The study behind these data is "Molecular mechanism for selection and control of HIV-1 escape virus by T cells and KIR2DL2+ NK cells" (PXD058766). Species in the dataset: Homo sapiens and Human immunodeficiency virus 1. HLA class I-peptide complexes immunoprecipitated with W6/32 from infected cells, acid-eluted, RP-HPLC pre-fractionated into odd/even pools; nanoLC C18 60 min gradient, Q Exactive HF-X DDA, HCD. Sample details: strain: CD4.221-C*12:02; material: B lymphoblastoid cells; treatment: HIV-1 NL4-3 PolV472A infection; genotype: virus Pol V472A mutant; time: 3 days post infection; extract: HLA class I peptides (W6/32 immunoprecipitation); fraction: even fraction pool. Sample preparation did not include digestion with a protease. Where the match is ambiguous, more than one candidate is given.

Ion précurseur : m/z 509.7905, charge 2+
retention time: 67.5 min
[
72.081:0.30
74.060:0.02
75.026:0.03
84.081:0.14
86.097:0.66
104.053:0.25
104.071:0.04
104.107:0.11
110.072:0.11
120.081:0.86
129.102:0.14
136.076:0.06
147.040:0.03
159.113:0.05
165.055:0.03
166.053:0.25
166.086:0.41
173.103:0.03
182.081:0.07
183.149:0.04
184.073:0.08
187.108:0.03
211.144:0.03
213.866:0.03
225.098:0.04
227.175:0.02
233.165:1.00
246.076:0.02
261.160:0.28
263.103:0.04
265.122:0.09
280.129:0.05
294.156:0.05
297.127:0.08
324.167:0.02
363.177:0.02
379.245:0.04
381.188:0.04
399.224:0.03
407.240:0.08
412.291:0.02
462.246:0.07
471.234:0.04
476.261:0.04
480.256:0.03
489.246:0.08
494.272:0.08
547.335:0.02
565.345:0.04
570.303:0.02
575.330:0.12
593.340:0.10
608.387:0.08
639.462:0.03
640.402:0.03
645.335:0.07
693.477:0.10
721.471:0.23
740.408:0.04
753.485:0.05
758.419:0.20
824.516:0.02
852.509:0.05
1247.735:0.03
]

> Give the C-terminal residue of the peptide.
That is phenylalanine (F).

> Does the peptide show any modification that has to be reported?
The answer is no.

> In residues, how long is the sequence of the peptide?
Number of residues: 9.

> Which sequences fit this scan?
FIIGVHSVF
Estimated confidence: 99%
Other candidates: none

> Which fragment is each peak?
72.08 = V immonium; 86.10 = L/I immonium; 110.07 = H immonium; 120.08 = F immonium; 159.11 = int(SV-CO); 166.09 = y1; 187.11 = int(SV); 225.10 = int(HS); 227.18 = int(II); 233.17 = a2; 261.16 = b2; 294.16 = int(GVH); 324.17 = int(VHS); 381.19 = int(GVHS); 407.24 = int(IGVH); 471.23 = y4-H2O; 489.25 = y4; 570.30 = y5-H2O; 645.34 = y6; 740.41 = y7-H2O; 758.42 = y7

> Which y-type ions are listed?
y1, y4, y6 and y7.

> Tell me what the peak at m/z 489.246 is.
The annotation at m/z 489.246 is y4, which stands for the last 4 residues (HSVF), charge 1+.

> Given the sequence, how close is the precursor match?
Against the calculated m/z of 509.7897, the error is +1.7 ppm.